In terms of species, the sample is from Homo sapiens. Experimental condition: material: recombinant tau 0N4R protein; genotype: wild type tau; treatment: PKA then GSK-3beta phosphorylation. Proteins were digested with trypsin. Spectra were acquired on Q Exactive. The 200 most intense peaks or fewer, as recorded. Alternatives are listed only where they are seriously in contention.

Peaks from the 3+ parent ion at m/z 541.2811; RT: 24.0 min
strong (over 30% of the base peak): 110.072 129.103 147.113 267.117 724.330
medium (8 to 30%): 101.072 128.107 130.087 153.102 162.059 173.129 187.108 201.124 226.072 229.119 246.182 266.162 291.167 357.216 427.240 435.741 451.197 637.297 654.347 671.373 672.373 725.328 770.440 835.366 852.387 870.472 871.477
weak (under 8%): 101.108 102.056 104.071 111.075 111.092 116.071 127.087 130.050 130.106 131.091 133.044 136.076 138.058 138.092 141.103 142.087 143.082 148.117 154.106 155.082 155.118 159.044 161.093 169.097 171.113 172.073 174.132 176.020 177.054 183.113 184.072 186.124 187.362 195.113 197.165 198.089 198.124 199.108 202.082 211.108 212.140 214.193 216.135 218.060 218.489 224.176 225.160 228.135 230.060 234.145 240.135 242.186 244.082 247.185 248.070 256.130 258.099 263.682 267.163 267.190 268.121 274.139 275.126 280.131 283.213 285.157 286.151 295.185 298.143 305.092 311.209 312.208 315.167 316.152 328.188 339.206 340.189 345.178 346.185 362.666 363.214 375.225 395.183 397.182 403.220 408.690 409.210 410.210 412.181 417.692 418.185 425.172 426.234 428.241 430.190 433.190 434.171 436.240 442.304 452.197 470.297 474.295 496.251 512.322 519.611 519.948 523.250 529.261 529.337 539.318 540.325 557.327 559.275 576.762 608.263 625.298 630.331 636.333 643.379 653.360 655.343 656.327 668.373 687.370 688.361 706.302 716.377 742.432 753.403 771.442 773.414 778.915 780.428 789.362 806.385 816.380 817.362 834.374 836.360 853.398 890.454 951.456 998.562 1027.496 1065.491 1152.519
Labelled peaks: 147.113 (y1), 234.145 (y2), 291.167 (y3), 451.197 (y4), 637.297 (y5), 724.330 (y6), 362.666 (y6²⁺), 852.387 (y7), 951.456 (y8), 1065.491 (y9), 242.186 (b2), 357.216 (b3), 470.297 (b4), 557.327 (b5), 671.373 (b6), 770.440 (b7), 129.103 (y1-H2O), 130.087 (y1-NH3), 216.135 (y2-H2O), 274.139 (y3-NH3), 433.190 (y4-H2O), 434.171 (y4-NH3), 834.374 (y7-H2O), 835.366 (y7-NH3), 417.692 (y7-H2O²⁺), 418.185 (y7-NH3²⁺), 224.176 (b2-H2O), 225.160 (b2-NH3), 339.206 (b3-H2O), 340.189 (b3-NH3), 539.318 (b5-H2O), 653.360 (b6-H2O), 654.347 (b6-NH3), 101.108 (a1), 214.193 (a2), 442.304 (a4), 529.337 (a5), 643.379 (a6), 305.092 (int(C[+57.0215]GS)), 315.167 (int(LSN)), 316.152 (int(DLS)), 430.190 (int(DLSN)), 101.072 (immonium Q), 133.044 (immonium C(cam)), 130.106 (y1-H2O M+1), 131.091 (y1-NH3 M+1), 148.117 (y1 M+1), 452.197 (y4 M+1), 540.325 (b5-H2O M+1), 672.373 (b6 M+1), 725.328 (y6 M+1), 771.442 (b7 M+1), 853.398 (y7 M+1)
Sequence: KLDLSNVQSK[+58.0055]C[+57.0215]GSK (likely, 75%)
Observed mass: 1620.821 Da